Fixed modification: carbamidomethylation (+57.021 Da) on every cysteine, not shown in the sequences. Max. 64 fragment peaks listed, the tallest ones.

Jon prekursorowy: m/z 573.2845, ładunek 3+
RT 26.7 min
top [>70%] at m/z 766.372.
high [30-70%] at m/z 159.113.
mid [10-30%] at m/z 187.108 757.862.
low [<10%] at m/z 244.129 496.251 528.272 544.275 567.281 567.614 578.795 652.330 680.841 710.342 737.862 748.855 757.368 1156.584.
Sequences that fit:
- SVGNGFTYQDKLSSSK (0.90)
PTMs: none | Calculated mass: 1716.8319 Da | Intensity explained: 97% | Order not fixed by the main ion series: Y8-K16
Fragment assignments:
159.113: a2
187.108: b2
244.129: b3
528.272: y9^2+
544.275: y15^3+
567.281: p-H2O^3+
567.614: p-NH3^3+
578.795: y10^2+
652.330: y11^2+
680.841: y12^2+
737.862: y13^2+
757.368: y14-H2O^2+
757.862: y14-NH3^2+
766.372: y14^2+
1156.584: y10

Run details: Conditions of this sample: run type: standard. The method of fragmentation was HCD. Source: synthetic peptides.